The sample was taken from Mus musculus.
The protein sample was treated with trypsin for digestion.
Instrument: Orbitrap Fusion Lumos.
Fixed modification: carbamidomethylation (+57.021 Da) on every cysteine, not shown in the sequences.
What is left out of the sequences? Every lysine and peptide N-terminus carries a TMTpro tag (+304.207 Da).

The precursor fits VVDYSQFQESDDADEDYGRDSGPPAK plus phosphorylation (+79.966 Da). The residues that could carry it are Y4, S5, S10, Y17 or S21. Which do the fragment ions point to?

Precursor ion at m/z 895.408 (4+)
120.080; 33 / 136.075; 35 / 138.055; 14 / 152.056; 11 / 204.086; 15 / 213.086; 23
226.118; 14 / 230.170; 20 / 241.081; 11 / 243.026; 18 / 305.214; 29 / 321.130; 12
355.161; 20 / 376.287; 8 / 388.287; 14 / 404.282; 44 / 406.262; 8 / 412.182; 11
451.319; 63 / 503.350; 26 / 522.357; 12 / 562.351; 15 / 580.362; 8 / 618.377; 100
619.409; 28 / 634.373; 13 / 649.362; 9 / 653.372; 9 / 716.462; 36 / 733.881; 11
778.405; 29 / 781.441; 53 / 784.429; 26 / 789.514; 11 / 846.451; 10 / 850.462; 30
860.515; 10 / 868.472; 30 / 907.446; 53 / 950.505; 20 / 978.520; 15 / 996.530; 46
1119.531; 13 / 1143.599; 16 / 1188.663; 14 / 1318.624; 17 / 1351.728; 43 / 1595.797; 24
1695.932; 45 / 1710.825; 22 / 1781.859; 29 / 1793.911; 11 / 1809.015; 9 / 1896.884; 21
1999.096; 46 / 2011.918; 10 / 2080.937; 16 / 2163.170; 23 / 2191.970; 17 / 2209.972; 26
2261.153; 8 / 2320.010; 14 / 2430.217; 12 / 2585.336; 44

Assigned site S10: VVDYSQFQES(+79.97)DDADEDYGRDSGPPAK. Localization to S10 is in line with b5 at 868.472, b6 at 996.530 and b7 at 1143.599; localization to S5 is not. Take b4 at 781.441, b5 at 868.472 and b6 at 996.530: this evidence fits S10 and not Y4. Looking at y10 at 1351.728, y12 at 1595.797 and y14 at 1781.859, the match is with S10, not with Y17.

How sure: 99%
Marked peaks: immonium F at 120.08, immonium Y at 136.08, tag ion at 305.21, a1 at 376.29, b1 at 404.28, y1 at 451.32, b2 at 503.35, y2 at 522.36, b3 at 618.38, y3 at 619.41, y4 at 716.46, y11++ at 733.88, b4 at 781.44, b5-H2O at 850.46, y6 at 860.52, b5 at 868.47, b6-H2O at 978.52, b6 at 996.53, b7 at 1143.60, y9 at 1188.66, y10 at 1351.73, y12 at 1595.80, y13 at 1710.83, y14 at 1781.86, y15 at 1896.88, y16 at 2011.92, y17-H3PO4 at 2080.94, y18-H3PO4 at 2209.97